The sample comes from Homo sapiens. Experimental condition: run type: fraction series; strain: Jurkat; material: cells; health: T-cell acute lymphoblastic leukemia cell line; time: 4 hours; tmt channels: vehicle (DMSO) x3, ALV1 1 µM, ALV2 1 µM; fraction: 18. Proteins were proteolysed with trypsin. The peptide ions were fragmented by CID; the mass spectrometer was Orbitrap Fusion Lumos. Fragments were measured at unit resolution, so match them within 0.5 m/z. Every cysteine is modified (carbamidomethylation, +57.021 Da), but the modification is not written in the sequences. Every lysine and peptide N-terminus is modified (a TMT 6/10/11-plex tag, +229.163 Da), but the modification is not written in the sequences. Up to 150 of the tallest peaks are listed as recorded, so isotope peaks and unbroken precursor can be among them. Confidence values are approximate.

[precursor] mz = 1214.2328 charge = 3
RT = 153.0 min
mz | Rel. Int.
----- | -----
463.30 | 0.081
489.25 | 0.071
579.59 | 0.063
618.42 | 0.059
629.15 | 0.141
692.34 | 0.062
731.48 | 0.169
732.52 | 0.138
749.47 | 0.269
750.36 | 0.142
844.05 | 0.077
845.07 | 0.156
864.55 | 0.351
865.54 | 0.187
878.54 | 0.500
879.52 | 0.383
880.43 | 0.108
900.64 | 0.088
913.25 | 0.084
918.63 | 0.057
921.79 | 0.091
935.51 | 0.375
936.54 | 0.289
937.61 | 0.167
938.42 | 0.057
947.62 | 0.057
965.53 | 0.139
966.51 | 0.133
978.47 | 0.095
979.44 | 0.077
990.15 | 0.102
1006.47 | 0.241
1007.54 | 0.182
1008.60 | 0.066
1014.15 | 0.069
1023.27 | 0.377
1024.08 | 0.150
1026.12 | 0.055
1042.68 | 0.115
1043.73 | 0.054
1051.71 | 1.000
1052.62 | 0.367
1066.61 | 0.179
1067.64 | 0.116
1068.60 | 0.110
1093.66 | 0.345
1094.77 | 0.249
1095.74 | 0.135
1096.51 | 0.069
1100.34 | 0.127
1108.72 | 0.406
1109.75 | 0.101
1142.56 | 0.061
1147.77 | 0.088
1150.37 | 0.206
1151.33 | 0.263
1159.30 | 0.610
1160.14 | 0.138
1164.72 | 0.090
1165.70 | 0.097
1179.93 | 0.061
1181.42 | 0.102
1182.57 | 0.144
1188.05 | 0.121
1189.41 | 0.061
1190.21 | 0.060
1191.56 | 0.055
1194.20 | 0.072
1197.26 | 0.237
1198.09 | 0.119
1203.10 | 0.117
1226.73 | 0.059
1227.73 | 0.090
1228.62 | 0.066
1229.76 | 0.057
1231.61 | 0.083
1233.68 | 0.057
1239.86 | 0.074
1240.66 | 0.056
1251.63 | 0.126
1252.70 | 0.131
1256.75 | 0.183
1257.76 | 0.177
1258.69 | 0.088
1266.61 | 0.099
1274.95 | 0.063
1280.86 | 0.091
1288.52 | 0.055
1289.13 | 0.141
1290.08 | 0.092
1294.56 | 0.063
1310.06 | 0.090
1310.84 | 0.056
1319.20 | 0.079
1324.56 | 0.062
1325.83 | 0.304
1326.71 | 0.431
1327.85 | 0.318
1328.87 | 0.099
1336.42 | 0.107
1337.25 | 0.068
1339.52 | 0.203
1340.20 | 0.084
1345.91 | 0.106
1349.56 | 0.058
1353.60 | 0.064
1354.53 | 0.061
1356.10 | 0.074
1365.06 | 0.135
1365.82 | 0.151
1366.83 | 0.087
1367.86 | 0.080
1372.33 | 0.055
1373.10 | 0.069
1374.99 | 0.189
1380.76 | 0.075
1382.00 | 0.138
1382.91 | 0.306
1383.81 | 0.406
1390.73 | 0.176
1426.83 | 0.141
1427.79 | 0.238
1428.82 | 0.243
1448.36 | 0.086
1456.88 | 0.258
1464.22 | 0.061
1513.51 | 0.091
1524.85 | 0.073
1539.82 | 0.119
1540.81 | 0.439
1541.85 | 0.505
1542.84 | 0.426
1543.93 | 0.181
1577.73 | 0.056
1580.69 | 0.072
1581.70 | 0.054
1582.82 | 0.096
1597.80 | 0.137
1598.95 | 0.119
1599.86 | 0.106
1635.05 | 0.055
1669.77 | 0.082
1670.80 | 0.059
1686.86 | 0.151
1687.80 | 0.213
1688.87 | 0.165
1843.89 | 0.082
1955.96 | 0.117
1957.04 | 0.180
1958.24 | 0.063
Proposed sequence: GSDELFSTCVTNGPFIM[Oxidation]SSNSASAAN[Deamidated]GNDSK
Confidence: leaning, 75%
Also possible: GSDELFSTCVTNGPFIM[Oxidation]SSNSASAANGN[Deamidated]DSK (doubtful, 20%)
Protein's organism: Homo sapiens
Precursor neutral mass: 3639.677 Da
Peaks accounted for for the leading candidate:
y_2 463.30
b_3 489.25
b_4 618.42
y_4 692.34
b_5 731.48
y_5 749.47
y_5+i 750.36
y_15²⁺ 844.05
y_6 864.55
y_6+i 865.54
b_6 878.54
y_16²⁺ 900.64
b_15²⁺ 921.79
y_7 935.51
b_7-H2O 947.62
b_7 965.53
y_8 1006.47
y_8+i 1007.54
b_17²⁺ 1051.71
b_8 1066.61
b_8+i 1067.64
y_9 1093.66
y_9+i 1094.77
y_10 1164.72
b_9 1226.73
y_11-H2O 1233.68
y_11 1251.63
b_10 1325.83
b_24²⁺ 1353.60
y_12 1365.82
y_12+i 1366.83
b_11 1426.83
y_14 1539.82
b_12 1540.81
b_12+i 1541.85
b_13 1597.80
b_13+i 1598.95
y_15 1686.86